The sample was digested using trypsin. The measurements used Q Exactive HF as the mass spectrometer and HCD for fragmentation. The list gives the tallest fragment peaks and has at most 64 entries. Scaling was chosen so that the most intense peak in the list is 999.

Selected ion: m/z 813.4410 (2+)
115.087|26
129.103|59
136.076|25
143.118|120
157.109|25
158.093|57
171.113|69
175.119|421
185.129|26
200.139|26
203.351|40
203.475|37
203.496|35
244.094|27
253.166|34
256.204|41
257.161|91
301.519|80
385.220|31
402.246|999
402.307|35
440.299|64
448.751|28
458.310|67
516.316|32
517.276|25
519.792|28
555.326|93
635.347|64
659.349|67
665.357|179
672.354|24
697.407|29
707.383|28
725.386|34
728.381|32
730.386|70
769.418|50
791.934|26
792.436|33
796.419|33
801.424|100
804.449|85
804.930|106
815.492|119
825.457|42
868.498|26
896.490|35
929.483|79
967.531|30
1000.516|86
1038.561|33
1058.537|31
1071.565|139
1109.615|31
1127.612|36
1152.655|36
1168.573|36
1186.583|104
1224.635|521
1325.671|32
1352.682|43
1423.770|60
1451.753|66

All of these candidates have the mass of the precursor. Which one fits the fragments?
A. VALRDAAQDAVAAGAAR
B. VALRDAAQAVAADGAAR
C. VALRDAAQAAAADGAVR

Option C.

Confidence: 99%
Ion assignments:
- 175.12: y1
- 402.25: y4
- 517.28: y5
- 659.35: y7
- 730.39: y8
- 801.42: y9
- 929.48: y10
- 1000.52: y11
- 1071.57: y12
- 1186.58: y13
- 728.38: y15++
- 171.11: b2
- 440.30: b4
- 555.33: b5
- 697.41: b7
- 825.46: b8
- 896.49: b9
- 448.75: b9++
- 967.53: b10
- 1038.56: b11
- 519.79: b11++
- 1109.62: b12
- 1224.64: b13
- 1352.68: b15
- 1451.75: b16
- 157.11: y1-H2O
- 158.09: y1-NH3
- 257.16: y2-NH3
- 385.22: y4-NH3
- 1168.57: y13-H2O
- 1325.67: y14-NH3
- 143.12: a2
- 256.20: a3
- 868.50: a9
- 1423.77: a16
- 804.45: parent-H2O++
- 804.93: parent-NH3++
- 185.13: int AL
- 244.09: int ADG